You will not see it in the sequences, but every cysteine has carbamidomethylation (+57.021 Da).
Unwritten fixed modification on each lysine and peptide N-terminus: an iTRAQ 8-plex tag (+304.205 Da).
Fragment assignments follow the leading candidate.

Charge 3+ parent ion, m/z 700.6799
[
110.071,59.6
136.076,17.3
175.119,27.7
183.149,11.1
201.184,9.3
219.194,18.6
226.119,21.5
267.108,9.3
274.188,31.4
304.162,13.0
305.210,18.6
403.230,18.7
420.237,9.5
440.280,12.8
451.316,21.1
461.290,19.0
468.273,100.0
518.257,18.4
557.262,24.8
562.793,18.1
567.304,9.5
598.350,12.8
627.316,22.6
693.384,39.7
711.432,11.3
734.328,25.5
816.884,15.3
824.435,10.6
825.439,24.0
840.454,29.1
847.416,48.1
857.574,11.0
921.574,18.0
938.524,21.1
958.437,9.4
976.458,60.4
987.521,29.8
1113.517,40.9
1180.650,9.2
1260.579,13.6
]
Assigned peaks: 175.119 y1 +R, 274.188 y2 +V, 403.230 y3 +E, 518.257 y4 +D, 734.328 y6 +TD, 847.416 y7 +L, 976.458 y8 +E, 1113.517 y9 +H, 557.262 y9^2, 1260.579 y10 +F, 816.884 y13^2 +PQF, 468.273 b1 +Y, 693.384 b3 +PQ, 840.454 b4 +F, 987.521 b5 +F, 562.793 b6^2 +H, 627.316 b7^2 +E, 440.280 a1, 226.119 internal PQ, 267.108 internal HE, 110.071 H immonium, 136.076 Y immonium, 305.210 cleaved tag
Potential peptides:
1. YPQFFHELTDDEVR [0.99]
Modifications: only the fixed ones | Formula: C89[13C]7H138N23[15N]O29 | Precursor mass error: -4.2 ppm | Protein: Uncharacterized protein (PTTT1_LOCUS27385, A0A8J9X7Q4) | Precursor neutral mass: 2099.018 Da

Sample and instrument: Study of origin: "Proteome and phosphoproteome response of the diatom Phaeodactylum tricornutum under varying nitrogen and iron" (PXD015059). Biological source: Phaeodactylum tricornutum. Conditions of this sample: material: cells. Proteins were digested with trypsin. Analysis was carried out on LTQ Orbitrap Velos.